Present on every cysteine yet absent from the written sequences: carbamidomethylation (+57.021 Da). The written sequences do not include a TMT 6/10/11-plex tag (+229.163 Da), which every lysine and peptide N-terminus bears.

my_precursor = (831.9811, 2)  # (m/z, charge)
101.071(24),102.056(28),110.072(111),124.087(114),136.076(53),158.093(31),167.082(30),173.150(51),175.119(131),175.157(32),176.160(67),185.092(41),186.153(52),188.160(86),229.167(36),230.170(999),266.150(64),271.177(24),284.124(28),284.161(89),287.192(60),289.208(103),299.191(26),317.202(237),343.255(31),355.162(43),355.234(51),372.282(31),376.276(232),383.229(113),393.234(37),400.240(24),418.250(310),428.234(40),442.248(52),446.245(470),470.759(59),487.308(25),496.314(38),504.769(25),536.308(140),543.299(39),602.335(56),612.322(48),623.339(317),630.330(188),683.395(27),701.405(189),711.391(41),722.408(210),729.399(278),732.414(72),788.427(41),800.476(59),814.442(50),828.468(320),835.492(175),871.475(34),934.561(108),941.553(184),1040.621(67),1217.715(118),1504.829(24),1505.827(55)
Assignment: SEPSVVIVSCK (prob. 0.99)
Molecular formula: C67[13C]8H129N15[15N]2O22S; Monoisotopic mass: 1661.9428 Da; Bond coverage: 10 of 10; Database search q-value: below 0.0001; Measured neutral mass: 1661.948 Da
Assignments:
102.056	E immonium
167.082	int(PS-18)
185.092	int(PS)
230.170	whole tag
266.150	int(PSV-18)
284.161	int(PSV)
289.208	a_1
317.202	b_1
376.276	y_1
383.229	int(PSVV)
418.250	y_5^2
428.234	b_2-18
446.245	b_2
496.314	int(PSVVI)
536.308	y_2
543.299	b_3
602.335	a_4
612.322	b_4-18
623.339	y_3
630.330	b_4
701.405	a_5
711.391	b_5-18
722.408	y_4
729.399	b_5
800.476	a_6
828.468	b_6
835.492	y_5
934.561	y_6
941.553	b_7
1040.621	b_8
1217.715	y_9

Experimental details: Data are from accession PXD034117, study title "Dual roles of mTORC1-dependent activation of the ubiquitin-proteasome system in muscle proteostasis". This one is from Mus musculus. Sample conditions: material: skeletal muscle. For digestion, trypsin was used. Spectra were acquired on Q Exactive HF.